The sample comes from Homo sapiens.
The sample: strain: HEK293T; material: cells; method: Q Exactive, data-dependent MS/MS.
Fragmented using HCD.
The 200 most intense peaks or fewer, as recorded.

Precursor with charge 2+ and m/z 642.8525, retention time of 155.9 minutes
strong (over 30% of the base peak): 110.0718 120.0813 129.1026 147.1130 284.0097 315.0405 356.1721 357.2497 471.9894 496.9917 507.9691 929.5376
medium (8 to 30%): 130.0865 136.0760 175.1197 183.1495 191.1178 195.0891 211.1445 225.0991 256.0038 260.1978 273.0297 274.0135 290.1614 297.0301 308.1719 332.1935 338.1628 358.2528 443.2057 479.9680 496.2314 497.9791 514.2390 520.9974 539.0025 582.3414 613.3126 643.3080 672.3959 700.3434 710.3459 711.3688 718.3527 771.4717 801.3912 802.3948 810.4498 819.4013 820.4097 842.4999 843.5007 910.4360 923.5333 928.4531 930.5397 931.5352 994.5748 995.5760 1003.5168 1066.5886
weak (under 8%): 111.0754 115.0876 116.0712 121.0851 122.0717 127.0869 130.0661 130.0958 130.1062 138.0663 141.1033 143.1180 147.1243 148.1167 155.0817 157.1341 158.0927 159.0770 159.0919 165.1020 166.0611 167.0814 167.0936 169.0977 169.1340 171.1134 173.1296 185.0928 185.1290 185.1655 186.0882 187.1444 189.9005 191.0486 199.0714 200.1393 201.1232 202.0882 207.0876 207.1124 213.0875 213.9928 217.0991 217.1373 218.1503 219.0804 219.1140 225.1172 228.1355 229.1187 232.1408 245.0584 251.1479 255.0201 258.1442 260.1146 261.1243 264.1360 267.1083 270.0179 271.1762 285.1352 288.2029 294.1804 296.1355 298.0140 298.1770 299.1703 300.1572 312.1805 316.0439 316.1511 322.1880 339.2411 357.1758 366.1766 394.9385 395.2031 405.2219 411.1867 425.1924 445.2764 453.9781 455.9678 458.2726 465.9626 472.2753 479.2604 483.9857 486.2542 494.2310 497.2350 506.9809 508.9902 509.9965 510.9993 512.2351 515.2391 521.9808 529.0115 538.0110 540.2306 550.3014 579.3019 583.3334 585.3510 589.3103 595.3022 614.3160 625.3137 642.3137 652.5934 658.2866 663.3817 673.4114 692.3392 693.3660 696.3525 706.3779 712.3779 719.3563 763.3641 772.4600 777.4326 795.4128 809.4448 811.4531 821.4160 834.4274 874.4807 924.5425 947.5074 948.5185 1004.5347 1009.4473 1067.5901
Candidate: AFHSAVSLDPIK (prob. 0.99)
Explained intensity: 48% | Backbone bonds with an ion: 10 of 11 | Taxon: Homo sapiens | Observed mass: 1283.690 Da | Order not shown by the fragments: A1-F2
Matched peaks: H immonium (110.0718); H immonium+i (111.0754); F immonium (120.0813); F immonium+i (121.0851); y1-H2O (129.1026); y1-NH3 (130.0865); internal AV-CO (143.1180); y1 (147.1130); y1+i (148.1167); internal SA (159.0770); internal AV (171.1134); internal SL-CO (173.1296); internal PI-CO (183.1495); internal DP-CO (185.0928); a2 (191.1178); internal SL (201.1232); internal HS-H2O (207.0876); internal PI (211.1445); internal DP (213.0875); b2 (219.1140); internal HS (225.0991); internal LD (229.1187); internal SAV (258.1442); y2 (260.1978); internal FH (285.1352); internal HSA (296.1355); internal SLD (316.1511); b3-H2O (338.1628); y3-H2O (339.2411); b3 (356.1721); b3+i (357.1758); y3 (357.2497); y3+i (358.2528); internal HSAV (395.2031); b4-H2O (425.1924); b4 (443.2057); y4 (472.2753); b5-H2O (496.2314); b5-H2O+i (497.2350); b5 (514.2390); b5+i (515.2391); b6-H2O (595.3022); b6 (613.3126); b6+i (614.3160); y6 (672.3959); b7 (700.3434); y7 (771.4717); b8-H2O (795.4128); y8 (842.4999); y8+i (843.5007); b9-H2O (910.4360); b9 (928.4531); y9 (929.5376); y9+i (930.5397); y9+2i (931.5352); y10 (1066.5886); y10+i (1067.5901)